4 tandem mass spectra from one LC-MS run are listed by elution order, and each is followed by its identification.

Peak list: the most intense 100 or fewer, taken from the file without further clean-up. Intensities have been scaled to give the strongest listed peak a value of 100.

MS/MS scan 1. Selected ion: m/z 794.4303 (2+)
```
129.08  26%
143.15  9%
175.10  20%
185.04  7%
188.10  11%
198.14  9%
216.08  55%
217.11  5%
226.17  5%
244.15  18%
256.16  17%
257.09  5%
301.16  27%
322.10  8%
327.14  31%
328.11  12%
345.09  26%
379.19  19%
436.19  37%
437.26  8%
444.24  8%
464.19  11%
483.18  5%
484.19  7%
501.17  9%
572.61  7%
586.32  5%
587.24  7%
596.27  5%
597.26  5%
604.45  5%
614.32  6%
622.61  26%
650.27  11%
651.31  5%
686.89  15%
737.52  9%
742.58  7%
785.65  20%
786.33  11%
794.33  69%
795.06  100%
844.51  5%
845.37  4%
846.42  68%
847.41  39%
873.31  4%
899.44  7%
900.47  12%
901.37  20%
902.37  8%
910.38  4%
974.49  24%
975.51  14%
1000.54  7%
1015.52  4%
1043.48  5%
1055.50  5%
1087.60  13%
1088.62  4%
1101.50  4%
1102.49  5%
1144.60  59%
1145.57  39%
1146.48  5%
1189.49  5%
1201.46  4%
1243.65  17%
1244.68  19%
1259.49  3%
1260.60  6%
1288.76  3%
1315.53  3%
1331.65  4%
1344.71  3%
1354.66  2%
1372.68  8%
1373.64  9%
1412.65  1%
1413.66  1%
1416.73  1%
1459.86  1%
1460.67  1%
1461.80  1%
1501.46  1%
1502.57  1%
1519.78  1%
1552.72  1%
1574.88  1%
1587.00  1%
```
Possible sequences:
1. NTEVGLKPVWYGPK 99%
Observed mass: 1586.846 Da
Annotation:
mz,ion
129.08,y1-H2O
188.10,a2
198.14,b2-H2O
216.08,b2
226.17,y2-H2O
244.15,y2
301.16,y3
327.14,b3-H2O
345.09,b3
444.24,b4
464.19,y4
483.18,b5-H2O
484.19,b5-NH3
501.17,b5
586.32,a6
596.27,b6-H2O
597.26,b6-NH3
614.32,b6
622.61,y11 2+
650.27,y5
651.31,y5 13C
686.89,y12 2+
737.52,y13 2+
785.65,precursor-H2O 2+
846.42,y7
847.41,y7 13C
974.49,y8
975.51,y8 13C
1087.60,y9
1088.62,y9 13C
1144.60,y10
1145.57,y10 13C
1243.65,y11
1344.71,b12
1354.66,y12-H2O
1372.68,y12
1373.64,y12 13C

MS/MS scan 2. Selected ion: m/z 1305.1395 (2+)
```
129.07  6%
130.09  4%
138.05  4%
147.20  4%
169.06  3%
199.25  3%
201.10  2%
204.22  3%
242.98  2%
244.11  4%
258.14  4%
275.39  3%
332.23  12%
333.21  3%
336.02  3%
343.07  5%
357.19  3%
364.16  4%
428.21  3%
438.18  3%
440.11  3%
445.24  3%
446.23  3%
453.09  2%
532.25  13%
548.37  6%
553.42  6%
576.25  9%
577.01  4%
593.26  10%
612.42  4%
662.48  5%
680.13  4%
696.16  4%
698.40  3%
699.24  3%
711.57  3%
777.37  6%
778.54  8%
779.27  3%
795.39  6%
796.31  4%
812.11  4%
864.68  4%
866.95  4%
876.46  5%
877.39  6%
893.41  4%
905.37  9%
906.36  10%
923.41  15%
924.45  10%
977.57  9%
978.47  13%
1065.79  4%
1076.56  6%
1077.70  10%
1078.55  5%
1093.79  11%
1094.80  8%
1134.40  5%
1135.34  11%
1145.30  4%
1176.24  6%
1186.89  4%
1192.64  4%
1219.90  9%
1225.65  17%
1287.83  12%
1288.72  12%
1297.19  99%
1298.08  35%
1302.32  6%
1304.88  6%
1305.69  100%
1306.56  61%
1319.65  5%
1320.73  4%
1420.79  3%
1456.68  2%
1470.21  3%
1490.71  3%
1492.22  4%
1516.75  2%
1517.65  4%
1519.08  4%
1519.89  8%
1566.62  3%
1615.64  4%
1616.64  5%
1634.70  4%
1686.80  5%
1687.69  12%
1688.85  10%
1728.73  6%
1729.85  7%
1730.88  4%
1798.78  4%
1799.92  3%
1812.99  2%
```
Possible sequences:
1. QVDLHSDQPAAEELVTSEQSLGQK 99%
Observed mass: 2608.264 Da
Annotation:
mz,ion
129.07,y1-H2O
147.20,y1
258.14,y2-NH3
332.23,y3
343.07,b3
438.18,b4-H2O
445.24,y4
532.25,y5
576.25,b5-NH3
593.26,b5
777.37,b7-H2O
795.39,b7
796.31,b7 13C
876.46,y8
905.37,b8-H2O
906.36,b8-NH3
923.41,b8
924.45,b8 13C
977.57,y9
1076.56,y10
1077.70,y20 2+
1516.75,b14-NH3
1686.80,y16

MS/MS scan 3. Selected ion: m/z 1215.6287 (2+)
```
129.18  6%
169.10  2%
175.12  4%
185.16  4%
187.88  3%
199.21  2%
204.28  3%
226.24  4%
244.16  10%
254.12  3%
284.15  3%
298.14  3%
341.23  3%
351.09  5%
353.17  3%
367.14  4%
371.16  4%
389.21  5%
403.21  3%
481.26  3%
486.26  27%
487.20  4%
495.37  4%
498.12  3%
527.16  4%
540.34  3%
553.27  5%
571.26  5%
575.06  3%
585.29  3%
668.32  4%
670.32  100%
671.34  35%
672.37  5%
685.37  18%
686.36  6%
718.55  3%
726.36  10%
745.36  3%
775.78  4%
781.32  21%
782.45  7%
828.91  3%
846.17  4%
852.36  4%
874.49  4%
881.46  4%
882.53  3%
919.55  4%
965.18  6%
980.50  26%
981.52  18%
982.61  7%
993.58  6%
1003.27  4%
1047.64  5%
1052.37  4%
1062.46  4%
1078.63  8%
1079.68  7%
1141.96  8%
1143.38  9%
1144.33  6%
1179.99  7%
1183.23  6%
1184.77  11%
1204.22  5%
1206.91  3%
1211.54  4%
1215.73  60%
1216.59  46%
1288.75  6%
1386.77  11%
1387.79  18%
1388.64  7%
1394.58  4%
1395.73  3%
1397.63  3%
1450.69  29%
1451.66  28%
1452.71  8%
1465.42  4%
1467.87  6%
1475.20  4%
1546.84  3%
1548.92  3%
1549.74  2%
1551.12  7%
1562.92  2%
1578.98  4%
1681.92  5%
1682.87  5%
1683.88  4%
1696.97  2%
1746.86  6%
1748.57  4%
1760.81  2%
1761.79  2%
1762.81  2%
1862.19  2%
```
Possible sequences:
1. AKPSSVDPVVPPIPM(+15.99)NDPPPGFR 90%
Observed mass: 2429.243 Da
Annotation:
mz,ion
175.12,y1
367.14,b4-NH3
553.27,b6-NH3
668.32,b7-NH3
670.32,y6
671.34,y6 13C
685.37,b7
686.36,b7 13C
881.46,b9
882.53,b9 13C
980.50,b10
981.52,b10 13C
1143.38,y10
1144.33,y10 13C
1450.69,y13
1451.66,y13 13C
1760.81,b17
1761.79,b17 13C

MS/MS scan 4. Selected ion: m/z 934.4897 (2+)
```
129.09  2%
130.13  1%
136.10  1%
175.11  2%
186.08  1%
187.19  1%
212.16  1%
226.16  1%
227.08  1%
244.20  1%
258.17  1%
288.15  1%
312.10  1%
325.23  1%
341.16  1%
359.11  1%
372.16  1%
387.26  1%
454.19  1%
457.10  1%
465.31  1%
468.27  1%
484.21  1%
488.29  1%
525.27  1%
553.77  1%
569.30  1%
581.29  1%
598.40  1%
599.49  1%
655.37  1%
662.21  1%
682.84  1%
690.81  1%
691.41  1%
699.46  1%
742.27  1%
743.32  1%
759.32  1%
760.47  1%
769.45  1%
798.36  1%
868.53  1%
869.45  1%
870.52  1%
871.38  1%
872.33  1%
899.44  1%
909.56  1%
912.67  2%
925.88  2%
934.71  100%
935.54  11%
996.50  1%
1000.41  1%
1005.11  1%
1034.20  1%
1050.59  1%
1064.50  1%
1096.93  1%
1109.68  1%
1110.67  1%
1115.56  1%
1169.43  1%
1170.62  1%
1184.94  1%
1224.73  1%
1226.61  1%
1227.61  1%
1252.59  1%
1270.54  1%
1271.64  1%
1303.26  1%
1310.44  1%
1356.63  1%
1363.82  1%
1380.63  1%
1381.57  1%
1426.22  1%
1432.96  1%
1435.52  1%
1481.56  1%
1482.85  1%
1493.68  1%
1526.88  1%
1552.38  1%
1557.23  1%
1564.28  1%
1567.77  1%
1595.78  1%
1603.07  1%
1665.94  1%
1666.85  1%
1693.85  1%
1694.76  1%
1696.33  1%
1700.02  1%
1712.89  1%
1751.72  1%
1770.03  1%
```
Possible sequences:
1. (+42.01)-MNAERDLSPLTPNIVR 99%
Observed mass: 1866.965 Da
Annotation:
mz,ion
175.11,y1
288.15,b2
341.16,b3-H2O
359.11,b3
387.26,y3
484.21,y4-NH3
488.29,b4
581.29,y5-NH3
598.40,y5
599.49,y5 13C
690.81,y12 2+
699.46,y6
742.27,b6-NH3
759.32,b6
760.47,b6 13C
909.56,y8
925.88,precursor-H2O 2+
996.50,y9
1109.68,y10
1110.67,y10 13C
1169.43,b10
1224.73,y11
1252.59,b11-H2O
1270.54,b11
1271.64,b11 13C
1363.82,y12-NH3
1481.56,b13
1693.85,b15
1694.76,b15 13C

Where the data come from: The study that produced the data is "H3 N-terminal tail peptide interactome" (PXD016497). Biological source: Xenopus laevis. Sample conditions: material: egg extract; extract: biotinylated H3.3 N-terminal tail peptide pull-down, streptavidin beads. The peptides come from proteins digested with trypsin. Spectra were recorded on Orbitrap Fusion using HCD fragmentation. Expect fragment mass errors of up to 0.5 m/z.